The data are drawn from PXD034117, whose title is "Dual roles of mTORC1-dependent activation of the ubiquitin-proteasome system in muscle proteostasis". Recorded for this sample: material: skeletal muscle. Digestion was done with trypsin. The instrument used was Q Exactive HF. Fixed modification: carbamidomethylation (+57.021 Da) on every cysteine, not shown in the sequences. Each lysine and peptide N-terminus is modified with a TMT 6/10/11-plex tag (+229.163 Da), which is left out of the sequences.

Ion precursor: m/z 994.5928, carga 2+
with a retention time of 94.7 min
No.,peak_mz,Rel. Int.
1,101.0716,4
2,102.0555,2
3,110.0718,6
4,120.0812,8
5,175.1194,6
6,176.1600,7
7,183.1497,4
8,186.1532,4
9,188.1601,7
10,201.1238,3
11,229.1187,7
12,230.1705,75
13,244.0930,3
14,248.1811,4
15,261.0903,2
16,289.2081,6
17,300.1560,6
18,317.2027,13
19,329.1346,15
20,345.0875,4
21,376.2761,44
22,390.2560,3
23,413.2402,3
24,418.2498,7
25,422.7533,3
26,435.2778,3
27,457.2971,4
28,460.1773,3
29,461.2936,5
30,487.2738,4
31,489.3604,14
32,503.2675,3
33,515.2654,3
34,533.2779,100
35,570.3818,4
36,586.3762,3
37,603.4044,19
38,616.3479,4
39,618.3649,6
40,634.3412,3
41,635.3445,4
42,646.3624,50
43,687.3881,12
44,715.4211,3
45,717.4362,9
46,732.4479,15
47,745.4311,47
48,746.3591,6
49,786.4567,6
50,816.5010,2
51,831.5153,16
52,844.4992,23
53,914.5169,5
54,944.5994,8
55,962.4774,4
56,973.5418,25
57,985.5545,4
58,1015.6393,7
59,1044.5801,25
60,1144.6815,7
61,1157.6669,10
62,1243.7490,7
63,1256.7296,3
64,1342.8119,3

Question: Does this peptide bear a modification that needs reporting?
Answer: None.

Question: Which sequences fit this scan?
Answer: STDLVVEAIVENLK
Reliability: 0.99

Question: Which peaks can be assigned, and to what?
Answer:
| m/z | ion |
|---|---|
| 376.28 | y1 |
| 489.36 | y2 |
| 603.40 | y3 |
| 732.45 | y4 |
| 831.52 | y5 |
| 944.60 | y6 |
| 1015.64 | y7 |
| 1144.68 | y8 |
| 1243.75 | y9 |
| 1342.81 | y10 |
| 317.20 | b1 |
| 418.25 | b2 |
| 533.28 | b3 |
| 646.36 | b4 |
| 745.43 | b5 |
| 844.50 | b6 |
| 973.54 | b7 |
| 1044.58 | b8 |
| 1157.67 | b9 |
| 1256.73 | b10 |
| 586.38 | y3-NH3 |
| 715.42 | y4-NH3 |
| 515.27 | b3-H2O |
| 289.21 | a1 |
| 390.26 | a2 |
| 618.36 | a4 |
| 717.44 | a5 |
| 816.50 | a6 |
| 201.12 | internal-DL-CO |
| 229.12 | internal-DL |
| 244.09 | internal-EN |
| 300.16 | internal-VEA |
| 413.24 | internal-VEAI |
| 102.06 | immonium E |
| 230.17 | whole tag |